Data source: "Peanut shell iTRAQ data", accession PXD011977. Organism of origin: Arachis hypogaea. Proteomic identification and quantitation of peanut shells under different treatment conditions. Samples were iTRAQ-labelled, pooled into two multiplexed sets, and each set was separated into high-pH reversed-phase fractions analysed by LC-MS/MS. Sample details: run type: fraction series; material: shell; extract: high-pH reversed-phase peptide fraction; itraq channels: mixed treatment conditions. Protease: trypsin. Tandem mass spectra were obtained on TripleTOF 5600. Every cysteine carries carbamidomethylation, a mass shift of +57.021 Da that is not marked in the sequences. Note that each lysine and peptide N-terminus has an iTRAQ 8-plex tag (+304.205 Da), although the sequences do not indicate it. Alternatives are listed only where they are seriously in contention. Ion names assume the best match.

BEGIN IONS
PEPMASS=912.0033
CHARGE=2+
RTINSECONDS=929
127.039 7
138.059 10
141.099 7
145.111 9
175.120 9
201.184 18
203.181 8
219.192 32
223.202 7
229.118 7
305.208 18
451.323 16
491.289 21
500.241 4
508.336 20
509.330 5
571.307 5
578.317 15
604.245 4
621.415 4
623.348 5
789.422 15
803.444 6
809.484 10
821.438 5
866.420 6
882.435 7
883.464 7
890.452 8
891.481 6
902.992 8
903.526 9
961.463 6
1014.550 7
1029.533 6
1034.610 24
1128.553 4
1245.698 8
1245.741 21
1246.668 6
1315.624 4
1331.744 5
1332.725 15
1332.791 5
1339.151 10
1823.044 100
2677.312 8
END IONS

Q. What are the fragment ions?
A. 305.208 [whole tag], 451.323 [y1], 491.289 [b1], 508.336 [y2], 578.317 [b2], 621.415 [y3], 623.348 [y10 2+], 789.422 [b4], 809.484 [y5], 902.992 [p-H2O 2+], 1014.550 [b7], 1034.610 [y8], 1245.698 [y10], 1332.725 [y11]

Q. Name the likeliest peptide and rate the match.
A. WSPNPGATSIGK
Conf.: very strong, 99%
Also possible: none close